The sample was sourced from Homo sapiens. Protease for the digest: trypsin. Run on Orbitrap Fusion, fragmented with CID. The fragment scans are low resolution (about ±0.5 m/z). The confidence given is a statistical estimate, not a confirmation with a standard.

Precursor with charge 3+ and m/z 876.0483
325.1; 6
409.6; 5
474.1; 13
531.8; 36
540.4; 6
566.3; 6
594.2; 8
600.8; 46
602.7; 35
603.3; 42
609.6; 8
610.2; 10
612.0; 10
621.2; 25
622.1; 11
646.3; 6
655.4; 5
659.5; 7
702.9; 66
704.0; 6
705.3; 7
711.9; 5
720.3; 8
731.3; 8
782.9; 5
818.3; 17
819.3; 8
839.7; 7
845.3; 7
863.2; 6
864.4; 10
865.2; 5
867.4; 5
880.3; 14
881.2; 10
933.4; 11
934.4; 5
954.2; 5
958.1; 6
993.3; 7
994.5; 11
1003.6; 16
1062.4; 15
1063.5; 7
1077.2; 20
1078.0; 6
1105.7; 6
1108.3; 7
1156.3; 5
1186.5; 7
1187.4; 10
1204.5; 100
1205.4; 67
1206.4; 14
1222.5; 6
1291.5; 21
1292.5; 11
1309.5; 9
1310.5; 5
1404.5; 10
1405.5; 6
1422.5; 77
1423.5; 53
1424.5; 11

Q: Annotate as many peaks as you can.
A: y4 = 474.1 | y5 +F = 621.2 | y6 +V = 720.3 | y7 +C[Carbamidomethyl] = 880.3 | y8 +I = 993.3 | y10 +PN = 1204.5 | y10^2 = 602.7 | y11^2 +L = 659.5 | y12^2 +S = 702.9 | y13^2 +C[Carbamidomethyl] = 782.9 | b4 = 705.3 | b5 +I = 818.3 | b6 +D = 933.4 | b7 +E = 1062.4 | b7^2 = 531.8 | b8 +C[Carbamidomethyl] = 1222.5 | b8^2 = 612.0 | b9 +S = 1309.5 | b10 +L = 1422.5 | b10^2 = 711.9 | b15^2 = 1003.6 | b16^2 +F = 1077.2 | b17^2 +G = 1105.7 | y10-H2O = 1186.5 | y10-NH3 = 1187.4 | b9-H2O = 1291.5 | b15-H2O^2 = 994.5 | y12 or b10-H2O = 1404.5 | y5 M+1 = 622.1 | b5 M+1 = 819.3 | y7 M+1 = 881.2 | b6 M+1 = 934.4 | b7 M+1 = 1063.5 | y10 M+1 = 1205.4 | b9-H2O M+1 = 1292.5 | b9 M+1 = 1310.5 | b10 M+1 = 1423.5

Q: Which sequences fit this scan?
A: [TMT6plex]-AC[Carbamidomethyl]EDIDEC[Carbamidomethyl]SLPNIC[Carbamidomethyl]VFGTC[Carbamidomethyl]H
Chance of being right: 0.99

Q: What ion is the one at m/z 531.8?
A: That's b7^2 at m/z 531.8, in other words the first 7 residues (ACEDIDE), charge 2+.

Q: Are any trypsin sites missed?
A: None.

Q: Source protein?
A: Fibrillin-1 (FBN1, P35555), residues 1443 to 1462.

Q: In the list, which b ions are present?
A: b4, b5, b6, b7, b8, b9, b10, b15, b16 and b17.